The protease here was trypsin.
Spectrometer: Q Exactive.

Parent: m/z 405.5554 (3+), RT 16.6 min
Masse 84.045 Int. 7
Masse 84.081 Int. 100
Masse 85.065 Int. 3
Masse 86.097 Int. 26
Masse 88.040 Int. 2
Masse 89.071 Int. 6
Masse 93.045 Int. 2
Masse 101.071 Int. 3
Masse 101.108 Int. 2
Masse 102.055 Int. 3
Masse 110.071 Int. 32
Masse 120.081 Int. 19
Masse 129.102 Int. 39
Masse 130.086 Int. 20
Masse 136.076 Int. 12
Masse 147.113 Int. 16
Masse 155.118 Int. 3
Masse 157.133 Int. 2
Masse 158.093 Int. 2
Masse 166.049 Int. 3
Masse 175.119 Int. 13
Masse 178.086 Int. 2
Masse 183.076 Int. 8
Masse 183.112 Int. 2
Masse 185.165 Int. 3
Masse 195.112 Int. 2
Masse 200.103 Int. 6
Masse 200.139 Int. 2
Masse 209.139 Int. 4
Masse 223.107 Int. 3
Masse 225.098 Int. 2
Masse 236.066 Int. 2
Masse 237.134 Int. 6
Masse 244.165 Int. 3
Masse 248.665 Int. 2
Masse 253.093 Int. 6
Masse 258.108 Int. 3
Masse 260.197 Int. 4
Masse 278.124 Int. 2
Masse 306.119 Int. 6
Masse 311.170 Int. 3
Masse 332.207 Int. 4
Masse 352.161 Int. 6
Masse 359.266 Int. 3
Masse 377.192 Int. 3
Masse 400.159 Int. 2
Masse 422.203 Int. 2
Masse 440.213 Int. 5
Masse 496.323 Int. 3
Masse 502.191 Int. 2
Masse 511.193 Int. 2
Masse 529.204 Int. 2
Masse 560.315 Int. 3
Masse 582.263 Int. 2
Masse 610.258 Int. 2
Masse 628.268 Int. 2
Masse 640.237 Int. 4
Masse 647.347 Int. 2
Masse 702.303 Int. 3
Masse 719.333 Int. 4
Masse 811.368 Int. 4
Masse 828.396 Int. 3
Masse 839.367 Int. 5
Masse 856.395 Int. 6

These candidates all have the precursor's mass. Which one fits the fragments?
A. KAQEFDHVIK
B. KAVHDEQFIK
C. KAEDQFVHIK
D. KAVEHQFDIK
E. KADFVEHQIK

Best fit: A
Matched b and y fragment ions: 8 for A, 3 for B, 6 for C, 3 for D and 3 for E.

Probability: 99%
Explained peaks: {"84.045": "imm. E-H2O", "84.081": "imm. K-NH3", "86.097": "imm. L/I", "88.040": "imm. D", "101.071": "imm. Q", "101.108": "a1", "102.055": "imm. E", "110.071": "imm. H", "120.081": "imm. F", "129.102": "y1-H2O", "130.086": "y1-NH3", "147.113": "y1", "183.112": "b2-NH3", "200.139": "b2", "248.665": "y4++", "260.197": "y2", "311.170": "b3-NH3", "352.161": "int. DHV", "359.266": "y3", "400.159": "int. FDH", "440.213": "b4-NH3", "496.323": "y4", "529.204": "int. EFDH", "702.303": "b6-NH3", "719.333": "b6", "828.396": "a7", "839.367": "b7-NH3", "856.395": "b7"}